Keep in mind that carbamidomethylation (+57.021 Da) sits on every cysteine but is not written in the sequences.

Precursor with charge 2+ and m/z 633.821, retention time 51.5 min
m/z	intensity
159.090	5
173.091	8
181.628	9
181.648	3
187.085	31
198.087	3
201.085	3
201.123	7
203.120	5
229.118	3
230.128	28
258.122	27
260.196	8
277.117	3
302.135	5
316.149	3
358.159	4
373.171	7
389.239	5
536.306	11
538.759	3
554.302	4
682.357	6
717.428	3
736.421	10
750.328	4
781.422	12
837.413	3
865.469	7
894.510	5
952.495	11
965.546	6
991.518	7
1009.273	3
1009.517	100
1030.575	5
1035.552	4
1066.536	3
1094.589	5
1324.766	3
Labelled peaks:
| m/z | ion |
|---|---|
| 159.090 | imm(W) |
| 201.123 | SI internal |
| 230.128 | a2 |
| 258.122 | b2 |
| 260.196 | y2 |
| 277.117 | FE internal |
| 389.239 | y3 |
| 536.306 | y4 |
| 736.421 | y6 |
| 865.469 | y7 |
| 952.495 | y8 |
| 1009.517 | y9 |
Interpretation: AWGSESIFELK (prob. 0.99)
Chemical formula: C59H87N13O18
Theoretical neutral mass: 1265.6292 Da
Explained intensity: 58%
Taxon: Saccharomyces cerevisiae
Neutral mass: 1265.627 Da
Order taken from the database: A1-W2, S6-I7, L10-K11

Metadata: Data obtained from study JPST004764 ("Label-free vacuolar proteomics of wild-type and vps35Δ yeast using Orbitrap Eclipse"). Taxonomy: Saccharomyces cerevisiae. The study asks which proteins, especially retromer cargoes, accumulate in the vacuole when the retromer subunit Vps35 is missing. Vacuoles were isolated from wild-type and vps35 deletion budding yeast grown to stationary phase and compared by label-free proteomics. Sample details: strain: BY4741; material: isolated vacuoles; genotype: vps35 deletion; time: stationary phase. Proteolytic enzyme: trypsin. Which instrument and fragmentation? Orbitrap Eclipse and HCD.